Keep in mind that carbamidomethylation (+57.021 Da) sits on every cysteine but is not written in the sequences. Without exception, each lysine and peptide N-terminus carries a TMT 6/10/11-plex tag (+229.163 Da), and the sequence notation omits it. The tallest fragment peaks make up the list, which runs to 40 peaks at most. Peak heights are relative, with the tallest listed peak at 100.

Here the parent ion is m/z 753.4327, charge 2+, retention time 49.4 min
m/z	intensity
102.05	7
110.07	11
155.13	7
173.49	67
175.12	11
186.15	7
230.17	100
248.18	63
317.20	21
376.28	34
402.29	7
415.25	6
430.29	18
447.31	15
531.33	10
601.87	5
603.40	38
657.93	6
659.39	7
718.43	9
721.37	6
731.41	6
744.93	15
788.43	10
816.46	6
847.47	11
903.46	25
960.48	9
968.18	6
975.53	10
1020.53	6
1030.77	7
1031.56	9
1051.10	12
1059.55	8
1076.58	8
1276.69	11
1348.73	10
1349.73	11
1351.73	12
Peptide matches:
#1 SLTQEDGVAK - 0.99
PTMs: only the fixed ones; Molecular formula: C59[13C]8H114N14[15N]2O22; Precursor mass error: +0.4 ppm; Share of listed intensity explained: 57%; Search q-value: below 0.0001; Observed mass: 1504.851 Da; Order taken from the database: none
Peaks accounted for:
102.05	7	immonium E
110.07	11	unknown
155.13	7	unknown
173.49	67	unknown
175.12	11	unknown
186.15	7	unknown
230.17	100	whole tag
248.18	63	unknown
317.20	21	b1
376.28	34	y1
402.29	7	a2
415.25	6	unknown
430.29	18	b2
447.31	15	y2
531.33	10	b3
601.87	5	unknown
603.40	38	y4
657.93	6	unknown
659.39	7	b4
718.43	9	y5
721.37	6	unknown
731.41	6	unknown
744.93	15	precursor-NH3^2+
788.43	10	b5
816.46	6	unknown
847.47	11	y6
903.46	25	b6
960.48	9	b7
968.18	6	unknown
975.53	10	y7
1020.53	6	unknown
1030.77	7	unknown
1031.56	9	a8
1051.10	12	unknown
1059.55	8	b8
1076.58	8	y8
1276.69	11	unknown
1348.73	10	unknown
1349.73	11	unknown
1351.73	12	unknown

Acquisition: The biological material was derived from Sus scrofa domesticus. Experimental condition: strain: Large White; material: myocardial tissue. Protease for the digest: trypsin. Acquisition: HCD on Orbitrap Fusion.